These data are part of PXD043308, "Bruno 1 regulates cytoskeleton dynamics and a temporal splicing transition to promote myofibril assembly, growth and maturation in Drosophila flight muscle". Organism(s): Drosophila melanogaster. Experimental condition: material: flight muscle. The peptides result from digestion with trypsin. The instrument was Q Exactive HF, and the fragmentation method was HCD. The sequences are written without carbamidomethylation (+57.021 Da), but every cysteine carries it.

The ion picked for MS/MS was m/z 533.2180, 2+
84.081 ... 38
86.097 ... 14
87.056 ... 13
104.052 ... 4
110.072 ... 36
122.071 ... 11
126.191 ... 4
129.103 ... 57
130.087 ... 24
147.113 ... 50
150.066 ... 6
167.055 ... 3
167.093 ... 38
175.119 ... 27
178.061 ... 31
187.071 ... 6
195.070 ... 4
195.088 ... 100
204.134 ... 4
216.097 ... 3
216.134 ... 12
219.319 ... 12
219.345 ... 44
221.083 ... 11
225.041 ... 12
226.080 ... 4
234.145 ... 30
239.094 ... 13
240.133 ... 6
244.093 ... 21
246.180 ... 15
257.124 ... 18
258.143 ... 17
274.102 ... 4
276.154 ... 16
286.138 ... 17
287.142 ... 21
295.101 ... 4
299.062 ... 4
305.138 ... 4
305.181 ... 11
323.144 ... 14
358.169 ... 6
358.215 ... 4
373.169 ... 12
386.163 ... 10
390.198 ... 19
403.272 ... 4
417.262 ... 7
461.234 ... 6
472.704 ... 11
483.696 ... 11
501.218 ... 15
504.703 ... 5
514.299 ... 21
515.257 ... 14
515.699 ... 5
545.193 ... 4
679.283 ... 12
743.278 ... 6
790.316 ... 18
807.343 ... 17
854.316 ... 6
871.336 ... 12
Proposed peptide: GHQCM(ox)MASK 55%; else GHQCMM(ox)ASK 45%
Protein match: Odorant-binding protein 99c (Obp99c, A9QJL0) | Species: Drosophila melanogaster
Matched peaks for the first candidate: 147.113 (y1), 234.145 (y2), 305.181 (y3), 743.278 (y6), 871.336 (y7), 504.703 (y8^2), 195.088 (b2), 323.144 (b3), 129.103 (y1-H2O), 130.087 (y1-NH3), 216.134 (y2-H2O), 679.283 (y6-CH4SO), 807.343 (y7-CH4SO), 854.316 (y7-NH3), 472.704 (y8-CH4SO^2), 305.138 (b3-H2O), 167.093 (a2), 501.218 (precursor-CH4SO^2), 84.081 (Imm-K-NH3), 104.052 (Imm-M), 110.072 (Imm-H)